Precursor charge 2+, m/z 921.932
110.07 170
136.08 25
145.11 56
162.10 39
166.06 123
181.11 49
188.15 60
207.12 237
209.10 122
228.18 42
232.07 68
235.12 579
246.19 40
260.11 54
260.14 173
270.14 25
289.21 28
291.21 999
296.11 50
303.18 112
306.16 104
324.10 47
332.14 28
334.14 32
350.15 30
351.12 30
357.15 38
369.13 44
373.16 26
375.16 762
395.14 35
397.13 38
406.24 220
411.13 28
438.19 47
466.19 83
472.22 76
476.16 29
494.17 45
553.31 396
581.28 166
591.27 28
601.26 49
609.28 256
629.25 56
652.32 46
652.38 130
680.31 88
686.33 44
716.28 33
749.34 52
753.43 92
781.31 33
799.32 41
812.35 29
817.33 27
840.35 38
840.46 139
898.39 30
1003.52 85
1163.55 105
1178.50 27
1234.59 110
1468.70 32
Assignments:
291.21: y1
406.24: y2
553.31: y3
652.38: y4
753.43: y5
840.46: y6
1003.52: y7
1163.55: y8
1234.59: y9
686.33: y10^2
1468.70: y11
260.14: b1
375.16: b2
472.22: b3
609.28: b4
680.31: b5
840.35: b6
357.15: b2-H2O
591.27: b4-H2O
581.28: a4
652.32: a5
812.35: a6
181.11: int. HA-CO
207.12: int. PH-CO
209.10: int. HA
232.07: int. AC[+57.0215]
235.12: int. PH
296.11: int. C[+57.0215]Y-CO
306.16: int. PHA
324.10: int. C[+57.0215]Y
350.15: int. DPH
369.13: int. HAC[+57.0215]
395.14: int. AC[+57.0215]Y
411.13: int. C[+57.0215]YS
466.19: int. PHAC[+57.0215]
629.25: int. PHAC[+57.0215]Y
716.28: int. PHAC[+57.0215]YS
110.07: imm. H
136.08: imm. Y
145.11: tag ion
Peptide call: [+144.1021]-DDPHAC[+57.0215]YSTVFDK[+144.1021] (very high)
PTMs: an iTRAQ 4-plex tag on the N-terminus, carbamidomethylation on C6 and an iTRAQ 4-plex tag on K13
Bonds covered: 12 of 12
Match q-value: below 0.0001
Organism: Bos taurus
Precursor neutral mass: 1841.849 Da
Residues whose order the peaks leave open: none

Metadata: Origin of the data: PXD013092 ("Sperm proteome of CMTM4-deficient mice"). Origin (species): Mus musculus. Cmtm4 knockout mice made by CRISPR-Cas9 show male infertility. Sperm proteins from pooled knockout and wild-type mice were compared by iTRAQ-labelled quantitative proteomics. Sample conditions: material: sperm; itraq mix: Cmtm4 knockout and wild type. Protease for the digest: trypsin. The instrument was Q Exactive.